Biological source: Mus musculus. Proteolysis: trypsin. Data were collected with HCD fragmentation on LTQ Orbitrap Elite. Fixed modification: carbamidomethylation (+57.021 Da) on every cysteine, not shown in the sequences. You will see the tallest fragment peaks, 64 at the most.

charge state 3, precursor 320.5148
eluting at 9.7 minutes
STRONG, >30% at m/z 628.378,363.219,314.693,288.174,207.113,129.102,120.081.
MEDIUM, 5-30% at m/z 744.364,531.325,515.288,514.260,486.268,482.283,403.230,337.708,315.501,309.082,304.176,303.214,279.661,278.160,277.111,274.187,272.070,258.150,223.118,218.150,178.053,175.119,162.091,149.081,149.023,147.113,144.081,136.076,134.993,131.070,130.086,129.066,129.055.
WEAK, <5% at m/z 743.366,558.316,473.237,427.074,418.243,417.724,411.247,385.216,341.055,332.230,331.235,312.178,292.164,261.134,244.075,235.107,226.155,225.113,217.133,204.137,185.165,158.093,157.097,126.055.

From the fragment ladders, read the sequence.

Neutral mass 958.523 Da (precursor m/z 320.5148, 3+).

With water plus a proton (19.018) as the starting point, the y ladder from the C-terminus reads:
y1 175.119: +156.101 = R
y2 274.187: +99.068 = V
y3 403.230: +129.043 = E
y4 531.325: +128.095 = K
y5 628.378: +97.053 = P
End of the y ladder to MH+: 331.15 = an unassigned stretch

That gives (331.15 Da)PKEVR; these steps do not settle the rest.

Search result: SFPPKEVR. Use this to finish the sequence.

SFP accounts for the 331.15 gap (calc. 331.153).
Peptide mass: 958.524 Da (calculated).

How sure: 0.99
Fragment ions:
imm(F)	120.081
y1-NH3	158.093
y1	175.119
a2	207.113
int. PK	226.155
b2	235.107
y2	274.187
y5++	314.693
y6++	363.219
y3-H2O	385.216
y3	403.230
y4	531.325
y5	628.378